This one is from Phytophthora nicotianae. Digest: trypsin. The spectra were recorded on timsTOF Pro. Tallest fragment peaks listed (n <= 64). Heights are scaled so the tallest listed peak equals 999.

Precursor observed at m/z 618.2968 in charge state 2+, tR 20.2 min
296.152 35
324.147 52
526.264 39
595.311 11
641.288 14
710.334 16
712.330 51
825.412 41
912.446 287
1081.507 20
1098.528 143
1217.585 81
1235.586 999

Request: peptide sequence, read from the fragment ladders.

Since the precursor at m/z 618.2968 has charge 2+, its neutral mass is 1234.579 Da.

Starting from water plus a proton (19.018), the y series reads from the C-terminus:
y? 526.264: +507.246 = a gap (residues unknown)
y? 641.288: +115.024 = D
y? 712.330: +71.042 = A
y? 825.412: +113.082 = L/I
y? 912.446: +87.034 = S
y? 1098.528: +186.082 = W
Last y ion to whole peptide (MH+): 137.06 = H

Starting from a proton (1.007), the b series reads from the N-terminus:
b2 324.147: +323.140 = a gap that could be H + W
b? 710.334: +386.187 = a gap (residues unknown)
Final b -> MH+ less water: 507.24 = a gap (residues unknown)

Together the steps give HWSLAD(507.246 Da), with each open stretch written as its mass. I and L are not distinguished.

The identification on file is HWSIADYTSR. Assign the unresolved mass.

507.246: YTSR, 507.244 by calculation
Calculated mass 1234.573 Da; observed 1234.579 Da.

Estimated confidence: 99%
Identified fragments:
- 296.15: a2
- 324.15: b2
- 526.26: y4
- 641.29: y5
- 710.33: b6
- 712.33: y6
- 825.41: y7
- 912.45: y8
- 1081.51: y9-NH3
- 1098.53: y9
- 1235.59: parent